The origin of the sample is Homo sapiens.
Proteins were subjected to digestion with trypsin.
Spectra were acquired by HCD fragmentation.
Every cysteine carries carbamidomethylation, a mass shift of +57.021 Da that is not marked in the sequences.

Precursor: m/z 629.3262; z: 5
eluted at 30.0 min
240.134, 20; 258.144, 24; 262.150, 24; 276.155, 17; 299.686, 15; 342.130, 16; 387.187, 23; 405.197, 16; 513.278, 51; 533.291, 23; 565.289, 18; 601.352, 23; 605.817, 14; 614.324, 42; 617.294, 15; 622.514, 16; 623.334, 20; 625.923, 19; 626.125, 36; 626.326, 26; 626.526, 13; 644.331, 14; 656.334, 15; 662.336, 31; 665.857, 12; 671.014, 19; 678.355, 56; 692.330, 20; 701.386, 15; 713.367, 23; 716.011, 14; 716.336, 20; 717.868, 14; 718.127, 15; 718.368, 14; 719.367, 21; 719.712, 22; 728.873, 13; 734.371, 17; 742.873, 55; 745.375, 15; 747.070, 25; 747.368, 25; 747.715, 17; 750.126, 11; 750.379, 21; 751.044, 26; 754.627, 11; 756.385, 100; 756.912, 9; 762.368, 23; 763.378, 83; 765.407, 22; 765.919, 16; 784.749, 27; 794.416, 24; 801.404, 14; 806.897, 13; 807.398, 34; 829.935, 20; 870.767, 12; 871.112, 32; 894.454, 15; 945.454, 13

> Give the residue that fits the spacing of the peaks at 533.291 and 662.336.
The gap amounts to 129.045; the matching residue is glutamate (E) at residue mass 129.043.

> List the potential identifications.
#1 LRQDLQDRTTQEEQLRQQITEKEEK 0.99

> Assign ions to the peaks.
{"y2-H2O": 258.144, "y2": 276.155, "y3-H2O": 387.187, "y3": 405.197, "b4": 513.278, "y4": 533.291, "b10-NH3^2": 605.817, "b10^2": 614.324, "p-NH3^5": 625.923, "p-NH3^5+i": 626.125, "p-NH3^5+2i": 626.326, "p-NH3^5+3i": 626.526, "y5-H2O": 644.331, "y5": 662.336, "b16^3": 671.014, "b11^2": 678.355, "y11^2": 701.386, "b12-NH3^2": 734.371, "b12^2": 742.873, "y6-H2O": 745.375, "b18^3": 756.385, "y12-NH3^2": 756.912, "y6": 763.378, "y12^2": 765.407, "b13^2": 807.398, "y13^2": 829.935, "b21^3": 870.767, "y14^2": 894.454}